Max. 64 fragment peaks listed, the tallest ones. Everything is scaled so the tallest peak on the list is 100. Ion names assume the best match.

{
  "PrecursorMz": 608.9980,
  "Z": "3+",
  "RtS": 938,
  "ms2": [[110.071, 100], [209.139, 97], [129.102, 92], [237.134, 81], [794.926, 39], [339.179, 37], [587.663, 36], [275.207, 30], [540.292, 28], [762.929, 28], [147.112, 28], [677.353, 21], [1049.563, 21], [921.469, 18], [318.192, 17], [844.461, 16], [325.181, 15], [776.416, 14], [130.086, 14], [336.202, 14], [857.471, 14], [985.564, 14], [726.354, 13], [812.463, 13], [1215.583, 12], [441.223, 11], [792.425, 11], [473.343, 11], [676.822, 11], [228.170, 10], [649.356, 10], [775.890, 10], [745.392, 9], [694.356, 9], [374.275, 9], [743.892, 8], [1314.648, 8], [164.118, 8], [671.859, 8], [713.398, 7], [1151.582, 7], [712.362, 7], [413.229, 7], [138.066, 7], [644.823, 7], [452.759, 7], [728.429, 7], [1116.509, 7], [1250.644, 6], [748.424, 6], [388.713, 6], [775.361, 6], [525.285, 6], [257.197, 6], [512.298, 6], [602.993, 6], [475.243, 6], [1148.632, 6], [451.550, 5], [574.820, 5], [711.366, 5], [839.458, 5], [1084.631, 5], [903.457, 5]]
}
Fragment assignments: imm(H) (110.071), a2 (209.139), y1-18 (129.102), b2 (237.134), y14(2+) (794.926), b6(2+) (339.179), parent-64(3+) (587.663), y2 (275.207), b5 (540.292), y14-64(2+) (762.929), y1 (147.112), b6 (677.353), y9 (1049.563), y8 (921.469), b3-18 (318.192), y15(2+) (844.461), b7 (776.416), y1-17 (130.086), b3 (336.202), y8-64 (857.471), y9-64 (985.564), b13(2+) (726.354), y15-64(2+) (812.463), int VFGH (441.223), y7 (792.425), y4 (473.343), b12(2+) (676.822), int VK (228.170), a6 (649.356), b14(2+) (775.890), y13(2+) (745.392), y3 (374.275), y12(2+) (671.859), y13-64(2+) (713.398), b8(2+) (452.759), y7-64 (728.429), a7 (748.424), b7(2+) (388.713), y9(2+) (525.285), y2-18 (257.197), a5 (512.298), parent-18(3+) (602.993), y10 (1148.632), y10(2+) (574.820), y10-64 (1084.631), y8-18 (903.457)
What it could be:
  HVVFGHVKEGM[Oxidation]DVVKK: high, 99%
Mods: oxidation on M11
Formula: C82H133N23O22S
Theoretical neutral mass: 1823.9716 Da
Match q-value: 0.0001
Protein's organism: Homo sapiens
Observed mass: 1823.972 Da

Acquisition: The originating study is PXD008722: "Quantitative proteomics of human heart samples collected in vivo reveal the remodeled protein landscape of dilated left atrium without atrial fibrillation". The material is from Homo sapiens. Sample details: material: right atrium biopsy; clinical group: mitral valve regurgitation; fraction: 3. Enzyme: trypsin. Acquired on Q Exactive with HCD.